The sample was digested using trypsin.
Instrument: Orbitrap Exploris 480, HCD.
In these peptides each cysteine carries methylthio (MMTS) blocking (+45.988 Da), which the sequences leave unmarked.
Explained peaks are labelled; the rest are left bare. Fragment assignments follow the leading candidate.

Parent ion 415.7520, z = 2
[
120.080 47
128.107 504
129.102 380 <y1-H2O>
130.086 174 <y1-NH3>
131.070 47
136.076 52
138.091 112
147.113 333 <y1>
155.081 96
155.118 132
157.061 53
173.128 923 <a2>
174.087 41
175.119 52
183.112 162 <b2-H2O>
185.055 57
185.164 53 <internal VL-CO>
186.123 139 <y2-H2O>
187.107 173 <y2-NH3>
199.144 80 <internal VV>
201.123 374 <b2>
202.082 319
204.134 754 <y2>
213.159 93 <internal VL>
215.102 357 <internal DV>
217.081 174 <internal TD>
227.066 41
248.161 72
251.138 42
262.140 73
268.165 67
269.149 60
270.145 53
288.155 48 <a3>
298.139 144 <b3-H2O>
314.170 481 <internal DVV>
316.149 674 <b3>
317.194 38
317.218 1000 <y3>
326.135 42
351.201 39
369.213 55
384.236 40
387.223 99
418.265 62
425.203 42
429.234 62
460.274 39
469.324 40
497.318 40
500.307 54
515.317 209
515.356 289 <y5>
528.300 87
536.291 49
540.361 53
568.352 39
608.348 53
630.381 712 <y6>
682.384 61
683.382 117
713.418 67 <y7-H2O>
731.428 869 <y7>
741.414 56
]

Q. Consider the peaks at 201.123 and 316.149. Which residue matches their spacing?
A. gap=115.026; residue=aspartate (D); residue mass=115.027

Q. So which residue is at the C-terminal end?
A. The residue is lysine (K).

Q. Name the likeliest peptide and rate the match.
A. {"VTDVVLGK": "firm, 99%"}

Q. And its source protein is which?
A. PX domain-containing protein (AXG93_2145s1210, A0A176W022), residues 181 to 188; number of other genes with the same peptide: 1.

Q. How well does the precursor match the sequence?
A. That is an error of -1.8 ppm, since the calculated m/z is 415.7527.

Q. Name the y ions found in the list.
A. y1, y2, y3, y5, y6 and y7.